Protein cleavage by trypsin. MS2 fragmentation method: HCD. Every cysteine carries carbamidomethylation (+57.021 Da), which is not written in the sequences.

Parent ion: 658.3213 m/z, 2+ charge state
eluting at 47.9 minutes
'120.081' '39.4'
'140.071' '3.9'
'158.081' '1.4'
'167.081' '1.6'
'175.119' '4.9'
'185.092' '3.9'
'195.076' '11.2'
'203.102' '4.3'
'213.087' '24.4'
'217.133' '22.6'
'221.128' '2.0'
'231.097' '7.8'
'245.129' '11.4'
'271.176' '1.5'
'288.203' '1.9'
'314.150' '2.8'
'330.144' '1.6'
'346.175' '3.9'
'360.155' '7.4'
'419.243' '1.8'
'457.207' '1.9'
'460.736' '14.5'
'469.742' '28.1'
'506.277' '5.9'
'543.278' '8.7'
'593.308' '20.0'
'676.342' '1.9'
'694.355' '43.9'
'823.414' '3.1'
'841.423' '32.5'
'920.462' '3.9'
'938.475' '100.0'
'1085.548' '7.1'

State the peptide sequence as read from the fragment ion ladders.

The precursor has m/z 658.3213 and charge 2+, which gives a neutral mass of 1314.628 Da.

With water plus a proton (19.018) as the starting point, the y ladder from the C-terminus reads:
y1 175.119: +156.101 = R
y2 288.203: +113.084 = L/I
y3 419.243: +131.040 = M
y4 506.277: +87.034 = S
y5 593.308: +87.031 = S
y6 694.355: +101.047 = T
y7 841.423: +147.068 = F
y8 938.475: +97.052 = P
y9 1085.548: +147.073 = F
What remains between the final y ion and the whole peptide (MH+)? 230.09 = a gap that could be E + T

Putting the steps together: {230.09}FPFTSSMLR. This is not a full sequence. Read L as L or I.

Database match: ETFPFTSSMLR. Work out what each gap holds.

ET accounts for the 230.09 gap (calc. 230.090).
Calculated mass 1314.628 Da; observed 1314.628 Da.

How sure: confident, 99%
Marked peaks: immonium F = 120.08, y1 = 175.12, a2 = 203.10, b2-H2O = 213.09, internal FP-CO = 217.13, b2 = 231.10, internal FP = 245.13, y2-NH3 = 271.18, y2 = 288.20, internal TFP = 346.18, b3-H2O = 360.16, y3 = 419.24, b4-H2O = 457.21, y8-H2O++ = 460.74, y8++ = 469.74, y4 = 506.28, y9++ = 543.28, y5 = 593.31, y6-H2O = 676.34, y6 = 694.36, y7-H2O = 823.41, y7 = 841.42, y8-H2O = 920.46, y8 = 938.48, y9 = 1085.55